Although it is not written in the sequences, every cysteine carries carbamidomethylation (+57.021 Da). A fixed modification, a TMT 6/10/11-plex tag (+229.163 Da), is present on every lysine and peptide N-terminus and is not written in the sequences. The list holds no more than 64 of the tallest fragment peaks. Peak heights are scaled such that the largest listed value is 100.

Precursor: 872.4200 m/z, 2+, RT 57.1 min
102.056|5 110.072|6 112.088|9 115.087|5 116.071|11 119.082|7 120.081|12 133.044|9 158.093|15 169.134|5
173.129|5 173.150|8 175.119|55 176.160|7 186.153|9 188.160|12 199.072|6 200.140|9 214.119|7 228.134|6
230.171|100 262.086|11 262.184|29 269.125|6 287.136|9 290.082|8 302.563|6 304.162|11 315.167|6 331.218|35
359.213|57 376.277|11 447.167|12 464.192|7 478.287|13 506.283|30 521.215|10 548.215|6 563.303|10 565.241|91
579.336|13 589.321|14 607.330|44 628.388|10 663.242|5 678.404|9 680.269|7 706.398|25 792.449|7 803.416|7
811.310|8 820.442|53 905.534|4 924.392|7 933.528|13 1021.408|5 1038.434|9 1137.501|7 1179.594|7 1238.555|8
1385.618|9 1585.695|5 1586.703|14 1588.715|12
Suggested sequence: EFTVNIMDTCER
Confidence in the match: 99%
Calculated mass: 1742.8170 Da
Bonds covered: 11 of 11
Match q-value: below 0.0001
Protein's organism: Mus musculus
Observed mass: 1742.825 Da
Fragment assignments:
230.171,cleaved tag
565.241,y4
359.213,b1
175.119,y1
820.442,b5
607.330,b3
331.218,a1
506.283,b2
706.398,b4
158.093,y1-17
589.321,b3-18
933.528,b6
478.287,a2
579.336,a3
120.081,immonium F
447.167,y3-17
262.086,internal-TC
304.162,y2
133.044,immonium C(cam)
112.088,immonium R-17
1385.618,y11
1038.434,y8
678.404,a4
287.136,y2-17
200.140,internal-NI-28
811.310,y6
1238.555,y10
290.082,internal-CE
680.269,y5
803.416,b5-17
214.119,internal-VN
924.392,y7
1137.501,y9
464.192,y3
792.449,a5
1179.594,b8
228.134,internal-NI
315.167,internal-TVN
548.215,y4-17
1021.408,y8-17
663.242,y5-17
102.056,immonium E
905.534,a6

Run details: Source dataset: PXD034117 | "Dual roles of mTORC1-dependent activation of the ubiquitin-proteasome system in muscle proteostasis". Material from Mus musculus was analysed. The sample: material: skeletal muscle. Protein digestion was performed with trypsin. Instrument for these spectra: Q Exactive HF.